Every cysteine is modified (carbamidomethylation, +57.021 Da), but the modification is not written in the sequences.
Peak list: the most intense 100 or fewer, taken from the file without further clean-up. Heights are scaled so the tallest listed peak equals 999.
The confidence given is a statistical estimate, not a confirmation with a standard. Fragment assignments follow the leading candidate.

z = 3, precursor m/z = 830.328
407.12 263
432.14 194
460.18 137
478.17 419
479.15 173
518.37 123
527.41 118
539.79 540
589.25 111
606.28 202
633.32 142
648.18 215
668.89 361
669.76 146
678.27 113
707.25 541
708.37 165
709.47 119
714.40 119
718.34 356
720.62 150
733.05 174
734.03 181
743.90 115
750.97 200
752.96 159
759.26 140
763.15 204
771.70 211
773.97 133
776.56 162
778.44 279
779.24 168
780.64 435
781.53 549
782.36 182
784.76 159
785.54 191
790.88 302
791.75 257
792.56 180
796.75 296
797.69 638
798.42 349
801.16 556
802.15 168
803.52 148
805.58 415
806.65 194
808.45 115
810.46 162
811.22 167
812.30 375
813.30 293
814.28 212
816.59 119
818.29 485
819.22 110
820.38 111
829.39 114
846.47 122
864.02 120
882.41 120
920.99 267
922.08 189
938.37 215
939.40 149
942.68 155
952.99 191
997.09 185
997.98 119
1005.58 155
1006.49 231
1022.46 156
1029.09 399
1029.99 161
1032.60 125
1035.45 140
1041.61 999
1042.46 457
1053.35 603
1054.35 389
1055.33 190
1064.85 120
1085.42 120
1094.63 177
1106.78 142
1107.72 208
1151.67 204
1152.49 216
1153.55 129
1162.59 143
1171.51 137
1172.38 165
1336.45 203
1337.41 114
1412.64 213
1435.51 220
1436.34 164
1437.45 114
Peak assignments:
mz,ion
1041.61,b19++
797.69,y14++
1053.35,y9
707.25,y6
478.17,y4
1029.09,y18++
1054.35,y9 M+1
668.89,b12++
718.34,b13++
778.44,y7
920.99,y16++
407.12,y3
1435.51,b13
1152.49,y10
648.18,b6
938.37,y8
763.15,b7
1336.45,b12
606.28,y5
432.14,b4
734.03,y13++
1094.63,y19++
479.15,y4 M+1
779.24,y7 M+1
708.37,y6 M+1
1436.34,b13 M+1
939.40,y8 M+1
633.32,b11++
1106.78,b20++
1171.51,b21++
460.18,y4-H2O
1153.55,y10 M+1
1337.41,b12 M+1
Peptide: NADMSEDMQQDAVDCATQAMEK isolated at M+1
Match probability: 90%
Modified residues: only the fixed ones; Calculated mass: 2486.9658 Da; Matched intensity: 40%; Cleavages seen: 17 of 21

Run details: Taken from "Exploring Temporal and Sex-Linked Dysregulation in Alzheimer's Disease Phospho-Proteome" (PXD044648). Taxon: Mus musculus. Conditions of this sample: material: hippocampus; time: 9 months of age; extract: TiO2-enriched phosphopeptides. Protease: trypsin. The instrument in this experiment was LTQ Orbitrap Elite; ions were fragmented by CID. Fragment tolerance: 0.5 m/z.